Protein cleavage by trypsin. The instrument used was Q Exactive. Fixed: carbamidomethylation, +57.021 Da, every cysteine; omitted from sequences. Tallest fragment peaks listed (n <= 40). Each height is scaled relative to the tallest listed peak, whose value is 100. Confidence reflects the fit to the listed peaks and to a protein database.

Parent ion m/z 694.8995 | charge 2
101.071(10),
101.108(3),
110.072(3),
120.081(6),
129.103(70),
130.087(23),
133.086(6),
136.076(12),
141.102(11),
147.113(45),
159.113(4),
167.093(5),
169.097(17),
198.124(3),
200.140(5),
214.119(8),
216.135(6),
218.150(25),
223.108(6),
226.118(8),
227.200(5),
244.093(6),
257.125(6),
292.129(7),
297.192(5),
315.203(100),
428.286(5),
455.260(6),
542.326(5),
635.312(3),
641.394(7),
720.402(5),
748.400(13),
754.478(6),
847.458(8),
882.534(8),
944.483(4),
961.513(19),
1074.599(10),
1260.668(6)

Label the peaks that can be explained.
101.071 Q immonium | 101.108 a1 | 129.103 y1-H2O | 130.087 y1-NH3 | 136.076 Y immonium | 141.102 PA-CO internal | 147.113 y1 | 169.097 PA internal | 198.124 b2-H2O | 200.140 y2-H2O | 214.119 VN internal | 216.135 b2 | 218.150 y2 | 257.125 QQ internal | 292.129 YQ internal | 297.192 y3-H2O | 315.203 y3 | 428.286 y4 | 455.260 QIVN internal | 542.326 y5 | 635.312 b5 | 641.394 y6 | 720.402 a6 | 748.400 b6 | 754.478 y7 | 847.458 b7 | 882.534 y8 | 944.483 b8-NH3 | 961.513 b8 | 1074.599 b9

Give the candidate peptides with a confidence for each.
KSYQQIVNIPAK
Posterior probability: 99%